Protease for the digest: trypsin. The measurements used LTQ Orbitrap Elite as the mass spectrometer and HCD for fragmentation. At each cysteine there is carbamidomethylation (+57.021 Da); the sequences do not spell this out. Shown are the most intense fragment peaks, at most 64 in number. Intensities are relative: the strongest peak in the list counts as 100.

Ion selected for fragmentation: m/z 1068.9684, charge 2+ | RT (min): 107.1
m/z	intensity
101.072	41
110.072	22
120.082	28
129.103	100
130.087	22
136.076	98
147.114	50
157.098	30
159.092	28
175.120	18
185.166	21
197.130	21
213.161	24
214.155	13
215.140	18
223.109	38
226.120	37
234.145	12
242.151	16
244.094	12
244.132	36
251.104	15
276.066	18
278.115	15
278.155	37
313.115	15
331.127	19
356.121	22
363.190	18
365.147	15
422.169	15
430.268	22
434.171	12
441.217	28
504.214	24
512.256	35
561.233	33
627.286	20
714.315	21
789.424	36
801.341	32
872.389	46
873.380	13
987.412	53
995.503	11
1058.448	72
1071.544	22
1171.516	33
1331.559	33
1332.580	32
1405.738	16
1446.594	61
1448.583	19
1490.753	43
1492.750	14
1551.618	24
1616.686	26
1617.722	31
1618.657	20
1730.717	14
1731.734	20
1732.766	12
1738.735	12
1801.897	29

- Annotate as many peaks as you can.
  147.114  y1+
278.155  y2+
441.217  y3+
512.256  y4+
627.286  y5+
714.315  y6+
801.341  y7+
872.389  y8+
987.412  y9+
1058.448  y10+
1171.516  y11+
1331.559  y12+
1446.594  y13+
1616.686  y15+
1730.717  y16+
157.098  b2+
244.132  b3+
130.087  y1-NH3+
226.120  b3-H2O+
504.214  b5-NH3+
561.233  b6-NH3+
129.103  a2+
223.109  int(SY-CO)
251.104  int(SY)
276.066  int(DC)
278.115  int(YN)
365.147  int(SYN)
422.169  int(SYNG)
136.076  Y immonium
1731.734  y16+ M+1

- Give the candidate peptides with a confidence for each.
  GVSYNGLDCLADASSDAYMK
Match confidence: near certain, 99%

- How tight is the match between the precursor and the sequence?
  Theoretical m/z = 1068.9643, thus error = +3.9 ppm.

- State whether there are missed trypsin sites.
  No.